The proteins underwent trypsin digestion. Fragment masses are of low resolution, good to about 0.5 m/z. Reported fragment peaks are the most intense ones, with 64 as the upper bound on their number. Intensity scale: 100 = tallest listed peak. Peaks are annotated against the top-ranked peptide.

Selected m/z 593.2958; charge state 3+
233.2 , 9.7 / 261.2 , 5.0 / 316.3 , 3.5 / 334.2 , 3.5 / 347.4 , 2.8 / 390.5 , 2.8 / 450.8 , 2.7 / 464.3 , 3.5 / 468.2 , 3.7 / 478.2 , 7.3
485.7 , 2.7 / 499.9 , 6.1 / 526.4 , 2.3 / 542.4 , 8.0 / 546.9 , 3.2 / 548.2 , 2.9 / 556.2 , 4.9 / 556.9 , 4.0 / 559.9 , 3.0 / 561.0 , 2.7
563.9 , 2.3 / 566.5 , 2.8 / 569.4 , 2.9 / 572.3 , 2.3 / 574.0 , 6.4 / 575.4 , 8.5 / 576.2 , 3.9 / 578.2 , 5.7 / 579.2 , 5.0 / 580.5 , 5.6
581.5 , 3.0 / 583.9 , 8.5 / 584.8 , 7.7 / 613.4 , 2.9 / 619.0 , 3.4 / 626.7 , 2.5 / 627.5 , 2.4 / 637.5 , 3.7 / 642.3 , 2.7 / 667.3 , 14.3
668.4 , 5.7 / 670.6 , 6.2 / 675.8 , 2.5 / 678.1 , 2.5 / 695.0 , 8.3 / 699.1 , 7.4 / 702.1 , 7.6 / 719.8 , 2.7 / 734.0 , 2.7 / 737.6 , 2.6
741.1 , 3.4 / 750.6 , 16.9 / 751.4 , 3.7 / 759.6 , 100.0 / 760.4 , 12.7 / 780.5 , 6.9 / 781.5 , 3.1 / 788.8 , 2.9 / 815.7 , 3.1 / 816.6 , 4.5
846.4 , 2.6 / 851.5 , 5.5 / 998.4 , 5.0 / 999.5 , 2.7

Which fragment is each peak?
233.2 a2 | 261.2 b2 | 468.2 y4 | 667.3 y6 | 668.4 y6 M+1 | 695.0 y13++ | 750.6 y14-H2O++ | 759.6 y14++ | 780.5 y7 | 781.5 y7 M+1 | 851.5 y8 | 998.4 b9 | 999.5 b9 M+1

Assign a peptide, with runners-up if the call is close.
FIEDGHEVALAQSYAK (prob. 0.99)

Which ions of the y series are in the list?
y4, y6, y7, y8, y13 and y14.

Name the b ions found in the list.
b2 and b9.

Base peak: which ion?
m/z 759.6: y14++, the last 14 residues (EDGHEVALAQSYAK), charge 2+.

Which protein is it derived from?
Aspartate aminotransferase (A0A8W8JXT7), residues 263 to 278 (other genes whose proteins hold it: 5).